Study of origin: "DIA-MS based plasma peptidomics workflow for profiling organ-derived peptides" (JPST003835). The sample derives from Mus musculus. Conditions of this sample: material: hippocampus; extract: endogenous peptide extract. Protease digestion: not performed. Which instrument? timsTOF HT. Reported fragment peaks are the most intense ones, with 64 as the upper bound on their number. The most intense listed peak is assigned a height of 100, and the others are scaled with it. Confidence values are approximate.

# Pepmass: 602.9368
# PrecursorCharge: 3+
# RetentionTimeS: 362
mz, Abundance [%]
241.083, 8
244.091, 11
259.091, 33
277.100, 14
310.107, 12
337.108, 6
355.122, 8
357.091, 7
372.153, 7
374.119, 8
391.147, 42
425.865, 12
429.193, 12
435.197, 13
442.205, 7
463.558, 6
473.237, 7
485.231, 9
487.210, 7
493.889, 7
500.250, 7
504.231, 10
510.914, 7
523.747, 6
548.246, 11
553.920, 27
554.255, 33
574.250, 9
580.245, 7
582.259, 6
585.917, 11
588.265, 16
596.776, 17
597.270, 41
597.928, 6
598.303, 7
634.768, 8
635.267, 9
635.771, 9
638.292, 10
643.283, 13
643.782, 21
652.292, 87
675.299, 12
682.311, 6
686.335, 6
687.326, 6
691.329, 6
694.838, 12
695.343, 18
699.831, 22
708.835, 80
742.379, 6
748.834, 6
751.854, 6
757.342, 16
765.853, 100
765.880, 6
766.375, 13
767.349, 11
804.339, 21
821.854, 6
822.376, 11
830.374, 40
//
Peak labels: y2 277.100, y3 391.147, y4 504.231, b5 574.250, b6 675.299, b7 804.339, b9^2 523.747, b10^2 588.265, b11^2 652.292, b12^2 708.835, b13^2 765.853, b14^2 830.374, y2-H2O 259.091, y3-NH3 374.119, y4-NH3 487.210, b11-H2O^2 643.283, b11-NH3^2 643.782, b12-H2O^2 699.831, b13-NH3^2 757.342, b14-NH3^2 821.854, parent-NH3^3 597.270, int NEQ 372.153, int KENT 473.237, int KNEQ 500.250
Leading candidate: DSKENTEKNEQINEE, very strong
Modifications: none
Calculated monoisotopic mass: 1805.7915 Da
Cleavages seen: 9 of 14
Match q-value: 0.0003
Species: Mus musculus